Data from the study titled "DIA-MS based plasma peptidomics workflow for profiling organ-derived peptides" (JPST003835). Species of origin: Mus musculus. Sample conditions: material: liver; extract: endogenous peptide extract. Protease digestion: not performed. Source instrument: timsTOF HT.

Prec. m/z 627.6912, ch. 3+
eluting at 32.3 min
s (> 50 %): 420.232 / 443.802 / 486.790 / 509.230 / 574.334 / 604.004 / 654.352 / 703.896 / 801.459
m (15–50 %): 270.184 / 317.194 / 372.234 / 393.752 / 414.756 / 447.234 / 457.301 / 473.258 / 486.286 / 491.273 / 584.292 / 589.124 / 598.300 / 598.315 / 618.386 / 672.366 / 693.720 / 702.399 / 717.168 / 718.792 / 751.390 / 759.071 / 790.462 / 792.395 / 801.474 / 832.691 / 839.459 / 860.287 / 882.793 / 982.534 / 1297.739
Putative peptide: AFQKVVAGVAAALAHKYH
Match confidence: 0.90
PTMs: none; Mass error: +5.1 ppm; Explained intensity: 27%; Bonds covered: 8 of 17; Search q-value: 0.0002; Protein match: Beta-globin (Hbb-bs, A8DUK4); Protein positions: 130-147; Species: Mus musculus; Order not shown by the fragments: F2-K4, V6-G8, V9-A10, A12-A14, K16-H18
Fragment annotation:
m/z 420.232: y7++
m/z 447.234: y3
m/z 486.286: b10++
m/z 574.334: b5
m/z 584.292: y4
m/z 604.004: y17+++
m/z 703.896: y14++
m/z 751.390: y6-NH3
m/z 801.459: b8
m/z 839.459: y7